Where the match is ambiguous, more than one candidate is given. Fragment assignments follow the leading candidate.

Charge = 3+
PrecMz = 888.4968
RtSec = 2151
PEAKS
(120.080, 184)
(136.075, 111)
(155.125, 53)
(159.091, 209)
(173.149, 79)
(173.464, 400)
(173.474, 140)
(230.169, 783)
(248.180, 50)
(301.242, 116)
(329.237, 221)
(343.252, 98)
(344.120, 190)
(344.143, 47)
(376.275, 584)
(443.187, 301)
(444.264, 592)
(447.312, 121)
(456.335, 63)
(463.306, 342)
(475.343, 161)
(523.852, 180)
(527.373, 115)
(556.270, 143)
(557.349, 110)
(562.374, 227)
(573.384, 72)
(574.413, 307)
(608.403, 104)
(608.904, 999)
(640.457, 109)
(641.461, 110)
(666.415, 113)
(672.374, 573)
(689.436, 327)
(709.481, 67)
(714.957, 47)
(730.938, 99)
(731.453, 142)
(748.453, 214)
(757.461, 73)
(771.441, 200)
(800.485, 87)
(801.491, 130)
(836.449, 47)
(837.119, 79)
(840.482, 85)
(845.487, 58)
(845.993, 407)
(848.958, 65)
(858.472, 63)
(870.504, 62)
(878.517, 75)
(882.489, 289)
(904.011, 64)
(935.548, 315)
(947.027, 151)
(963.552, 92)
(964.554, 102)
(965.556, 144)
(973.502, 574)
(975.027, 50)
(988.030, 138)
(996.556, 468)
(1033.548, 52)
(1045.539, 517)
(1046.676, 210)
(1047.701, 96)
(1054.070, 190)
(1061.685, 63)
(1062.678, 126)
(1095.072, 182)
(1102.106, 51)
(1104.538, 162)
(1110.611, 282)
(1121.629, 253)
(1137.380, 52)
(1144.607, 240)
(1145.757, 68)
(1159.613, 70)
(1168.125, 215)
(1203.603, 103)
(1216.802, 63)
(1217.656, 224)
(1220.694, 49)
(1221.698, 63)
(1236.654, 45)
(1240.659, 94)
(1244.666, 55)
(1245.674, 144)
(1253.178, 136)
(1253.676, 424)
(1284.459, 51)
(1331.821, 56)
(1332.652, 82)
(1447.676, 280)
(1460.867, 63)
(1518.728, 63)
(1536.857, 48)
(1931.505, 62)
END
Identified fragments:
376.28 → y1
475.34 → y2
574.41 → y3
689.44 → y4
523.85 → y5^2
1145.76 → y6
573.38 → y6^2
1216.80 → y7
608.90 → y7^2
1331.82 → y8
666.42 → y8^2
1460.87 → y9
730.94 → y9^2
845.99 → y11^2
947.03 → y13^2
996.56 → y14^2
1054.07 → y15^2
1110.61 → y16^2
1168.13 → y17^2
329.24 → b1
444.26 → b2
557.35 → b3
672.37 → b4
771.44 → b5
858.47 → b6
973.50 → b7
1104.54 → b8
1203.60 → b9
1332.65 → b10
1447.68 → b11
1518.73 → b12
988.03 → b14^2
1045.54 → b15^2
1095.07 → b16^2
1144.61 → b17^2
1102.11 → y16-NH3^2
1159.61 → y17-NH3^2
301.24 → a1
882.49 → precursor-H2O^3
344.14 → int. DID
230.17 → whole tag
Putative IDs:
#1 (tmt)-VDIDVSDMVEDAVK(tmt)DVVK(tmt): 99%
Theoretical neutral mass: 2662.4708 Da | Precursor mass error: -0.8 ppm | Intensity explained: 58% | Backbone bonds with an ion: 17 of 17 | Observed mass: 2662.469 Da
Probably mixed in: (tmt)-LIAIC(cam)YFEQENDWWVSK(tmt) (3+, m/z 887.12): b2 456.34, y2 463.31, b3 527.37, y3 562.37, b4 640.46, y4 748.45, b5 800.49, b6 963.55

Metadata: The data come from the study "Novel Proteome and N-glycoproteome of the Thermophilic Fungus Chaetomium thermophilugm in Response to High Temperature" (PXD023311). Biological source: Thermochaetoides thermophila. Recorded for this sample: strain: CGMCC 3.17990; material: mycelium; medium: CCM medium; time: 3 days growth; temperature: 30, 50 and 55 °C mixed in one TMT set; fraction: 11. The proteins underwent trypsin digestion. The peptide ions were fragmented by HCD; the mass spectrometer was Q Exactive Plus.